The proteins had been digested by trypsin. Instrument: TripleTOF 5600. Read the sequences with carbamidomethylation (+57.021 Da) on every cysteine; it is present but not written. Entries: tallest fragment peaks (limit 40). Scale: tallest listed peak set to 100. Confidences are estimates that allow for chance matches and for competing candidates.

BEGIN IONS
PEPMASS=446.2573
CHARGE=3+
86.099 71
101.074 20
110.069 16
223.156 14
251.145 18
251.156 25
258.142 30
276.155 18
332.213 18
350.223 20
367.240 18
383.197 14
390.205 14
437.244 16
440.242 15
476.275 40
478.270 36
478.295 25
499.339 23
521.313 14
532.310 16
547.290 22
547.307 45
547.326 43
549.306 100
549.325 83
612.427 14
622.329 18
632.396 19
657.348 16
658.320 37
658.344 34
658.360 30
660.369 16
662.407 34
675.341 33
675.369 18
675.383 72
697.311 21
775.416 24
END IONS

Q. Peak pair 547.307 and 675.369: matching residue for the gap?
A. Gap 128.062: glutamine (Q), residue mass 128.059.

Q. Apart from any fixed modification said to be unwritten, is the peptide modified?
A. Modifications to report: none.

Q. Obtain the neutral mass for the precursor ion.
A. The calculation (m/z − 1.00728) × 3 returns 1335.750 Da.

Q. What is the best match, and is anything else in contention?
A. HLVQALQASLEK [very high, 99%]

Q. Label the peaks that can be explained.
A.
| m/z | ion |
|---|---|
| 86.099 | imm. L/I |
| 110.069 | imm. H |
| 223.156 | a2 |
| 251.145 | b2 |
| 258.142 | y2-H2O |
| 276.155 | y2 |
| 332.213 | b3-H2O |
| 350.223 | b3 |
| 476.275 | y4 |
| 478.270 | b4 |
| 547.307 | y5 |
| 549.306 | b5 |
| 657.348 | y6-H2O |
| 658.344 | y6-NH3 |
| 662.407 | b6 |
| 675.369 | y6 |

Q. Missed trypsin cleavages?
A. None were missed.

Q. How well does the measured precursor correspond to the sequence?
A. Against the calculated m/z of 446.2576, the error is -0.7 ppm.